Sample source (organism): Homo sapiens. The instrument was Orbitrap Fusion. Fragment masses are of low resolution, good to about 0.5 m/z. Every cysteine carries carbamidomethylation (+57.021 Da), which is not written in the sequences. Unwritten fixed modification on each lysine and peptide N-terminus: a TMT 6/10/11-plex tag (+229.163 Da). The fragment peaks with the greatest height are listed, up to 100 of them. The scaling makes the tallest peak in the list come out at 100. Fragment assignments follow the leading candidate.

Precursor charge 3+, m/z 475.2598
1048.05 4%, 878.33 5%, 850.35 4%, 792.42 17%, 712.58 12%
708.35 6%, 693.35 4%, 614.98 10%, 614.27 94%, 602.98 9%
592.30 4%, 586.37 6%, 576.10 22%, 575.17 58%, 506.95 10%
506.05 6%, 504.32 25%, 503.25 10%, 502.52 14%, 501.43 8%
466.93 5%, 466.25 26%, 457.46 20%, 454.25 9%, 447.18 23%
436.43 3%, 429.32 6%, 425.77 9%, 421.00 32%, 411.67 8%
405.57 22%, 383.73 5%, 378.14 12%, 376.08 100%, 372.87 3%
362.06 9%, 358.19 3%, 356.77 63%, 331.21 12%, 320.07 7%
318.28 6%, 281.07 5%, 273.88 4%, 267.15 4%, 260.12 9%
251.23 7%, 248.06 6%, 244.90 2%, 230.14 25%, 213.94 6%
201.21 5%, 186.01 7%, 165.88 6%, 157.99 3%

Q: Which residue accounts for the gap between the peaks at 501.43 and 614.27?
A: Difference 112.84, in line with leucine or isoleucine (L/I) (residue mass 113.08).

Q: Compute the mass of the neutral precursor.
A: Computed: 1422.758 Da. Method: (m/z − 1.00728) × 3.

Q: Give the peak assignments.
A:
331.21 b1
356.77 y6-H3PO4²⁺
376.08 b5²⁺
405.57 y6²⁺
411.67 b6²⁺
501.43 b3
503.25 b8-H3PO4²⁺
504.32 y4-H3PO4
586.37 a4
614.27 b4
792.42 y6-H2O

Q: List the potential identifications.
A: TGLLHALS[+79.9663]FR
Certainty: almost certain, 99%
Also possible: nothing close